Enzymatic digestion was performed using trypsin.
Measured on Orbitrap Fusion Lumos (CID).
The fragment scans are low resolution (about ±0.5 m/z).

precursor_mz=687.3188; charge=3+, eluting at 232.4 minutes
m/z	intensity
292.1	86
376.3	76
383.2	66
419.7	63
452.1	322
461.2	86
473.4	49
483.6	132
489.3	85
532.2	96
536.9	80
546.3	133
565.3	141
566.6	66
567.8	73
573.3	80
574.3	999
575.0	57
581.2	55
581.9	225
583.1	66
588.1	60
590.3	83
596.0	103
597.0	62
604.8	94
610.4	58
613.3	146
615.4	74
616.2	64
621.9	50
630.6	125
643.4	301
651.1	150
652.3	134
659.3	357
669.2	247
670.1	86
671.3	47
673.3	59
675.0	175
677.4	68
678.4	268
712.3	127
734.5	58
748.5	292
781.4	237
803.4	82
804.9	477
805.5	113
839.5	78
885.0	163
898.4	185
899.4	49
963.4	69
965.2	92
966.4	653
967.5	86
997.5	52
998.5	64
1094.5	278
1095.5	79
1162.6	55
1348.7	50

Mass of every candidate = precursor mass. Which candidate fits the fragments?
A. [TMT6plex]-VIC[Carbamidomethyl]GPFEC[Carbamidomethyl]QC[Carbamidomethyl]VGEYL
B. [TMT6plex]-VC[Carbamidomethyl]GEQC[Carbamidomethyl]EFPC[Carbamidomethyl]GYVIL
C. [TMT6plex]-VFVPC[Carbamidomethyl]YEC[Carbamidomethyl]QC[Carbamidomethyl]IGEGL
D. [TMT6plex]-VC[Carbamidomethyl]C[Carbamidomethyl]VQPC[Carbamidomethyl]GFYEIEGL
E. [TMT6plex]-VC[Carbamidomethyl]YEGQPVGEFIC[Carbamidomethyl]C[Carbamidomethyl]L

[TMT6plex]-VC[Carbamidomethyl]YEGQPVGEFIC[Carbamidomethyl]C[Carbamidomethyl]L, listed as E.

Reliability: confident
Fragment ions:
y2	292.1
y3	452.1
a2	461.2
b2	489.3
b7²⁺	532.2
y4	565.3
b8²⁺	581.9
b9²⁺	610.4
b10²⁺	675.0
y5	712.3
b11²⁺	748.5
b4	781.4
b12²⁺	804.9
b13²⁺	885.0
y7	898.4
y7 M+1	899.4
b14²⁺	965.2
b6	966.4
b6 M+1	967.5
y8	997.5
y9	1094.5
y9 M+1	1095.5
b8	1162.6
b10	1348.7